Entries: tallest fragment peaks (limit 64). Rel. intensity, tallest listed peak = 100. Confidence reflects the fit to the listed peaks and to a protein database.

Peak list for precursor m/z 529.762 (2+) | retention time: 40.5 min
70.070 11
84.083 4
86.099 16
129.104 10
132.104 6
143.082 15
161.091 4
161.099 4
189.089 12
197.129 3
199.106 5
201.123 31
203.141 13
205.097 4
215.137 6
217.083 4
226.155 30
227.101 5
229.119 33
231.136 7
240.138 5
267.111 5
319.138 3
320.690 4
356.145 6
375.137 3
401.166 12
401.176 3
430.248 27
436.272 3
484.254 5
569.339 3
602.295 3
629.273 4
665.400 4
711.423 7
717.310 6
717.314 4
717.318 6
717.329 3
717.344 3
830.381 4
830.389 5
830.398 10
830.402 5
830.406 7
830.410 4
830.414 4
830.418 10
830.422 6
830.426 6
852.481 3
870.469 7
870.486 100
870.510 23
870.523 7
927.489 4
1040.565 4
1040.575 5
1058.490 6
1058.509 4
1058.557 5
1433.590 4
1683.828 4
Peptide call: VEIDGDPKW (0.99)
Modified residues: none
Chemical formula: C48H71N11O16
Calculated mass: 1057.5080 Da
Intensity explained: 25%
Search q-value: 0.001
Observed mass: 1057.509 Da
Assigned peaks:
Imm-L/I: 86.099
a(2): 201.123
y(1): 205.097
b(2): 229.119
internal-IDGD: 401.166
y(3): 430.248
y(5): 602.295
b(6): 629.273
y(6): 717.318
y(7): 830.406

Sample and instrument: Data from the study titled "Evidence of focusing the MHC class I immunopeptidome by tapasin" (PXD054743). Organism(s): Homo sapiens. Recorded for this sample: strain: LCL 721.220; material: B-lymphoblast cell line; genotype: HLA-B*44:05 with tapasin; extract: MHC class I immunoaffinity purified peptides, acid eluted; fraction: 6. Digestion: none; peptides measured without protease treatment. MS used: TripleTOF 5600.